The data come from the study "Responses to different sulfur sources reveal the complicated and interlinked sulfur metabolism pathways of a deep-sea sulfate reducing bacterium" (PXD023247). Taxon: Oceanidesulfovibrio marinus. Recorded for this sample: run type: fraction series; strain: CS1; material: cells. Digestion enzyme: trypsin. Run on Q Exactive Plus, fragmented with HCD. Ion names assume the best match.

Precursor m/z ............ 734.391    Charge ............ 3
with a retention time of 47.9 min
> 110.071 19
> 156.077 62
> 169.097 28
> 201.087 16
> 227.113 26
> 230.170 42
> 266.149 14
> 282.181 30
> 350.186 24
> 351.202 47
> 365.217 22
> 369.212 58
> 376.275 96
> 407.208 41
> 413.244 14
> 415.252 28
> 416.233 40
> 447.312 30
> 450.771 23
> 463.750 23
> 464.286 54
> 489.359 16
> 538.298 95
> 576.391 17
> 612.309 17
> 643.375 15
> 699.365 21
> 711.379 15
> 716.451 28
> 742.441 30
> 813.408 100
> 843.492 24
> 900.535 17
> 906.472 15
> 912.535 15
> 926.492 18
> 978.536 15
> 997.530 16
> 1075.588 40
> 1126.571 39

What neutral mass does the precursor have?
Multiplying (m/z − 1.00728) by 3 gives a neutral mass of 2200.151 Da.

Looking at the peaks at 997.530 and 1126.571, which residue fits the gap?
A gap of 129.041 fits glutamate (E), residue mass 129.043.

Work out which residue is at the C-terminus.
Histidine, H.

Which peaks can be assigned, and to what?
y_1 156.08
y_2 227.11
y_7 612.31
y_8 711.38
y_11 978.54
y_12 1075.59
y_12 2+ 538.30
b_2 416.23
b_4 699.37
b_5 813.41
b_6 926.49
b_7 997.53
b_8 1126.57
AP internal 169.10
AE internal 201.09
PPA internal 266.15
PPAV internal 365.22
PPAVV internal 464.29
Imm-H 110.07
cleaved tag 230.17

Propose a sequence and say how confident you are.
[+229.1629]-DAPWNIAEPPAVVATGGVAH - 0.99

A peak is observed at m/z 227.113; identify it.
The peak at m/z 227.113 is assigned to y_2, which represents the last 2 residues (AH), charge 1+.

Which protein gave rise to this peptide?
Type III pantothenate kinase (coaX, A0ABX6NI80), residues 222 to 241.

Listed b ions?
b2, b4, b5, b6, b7 and b8.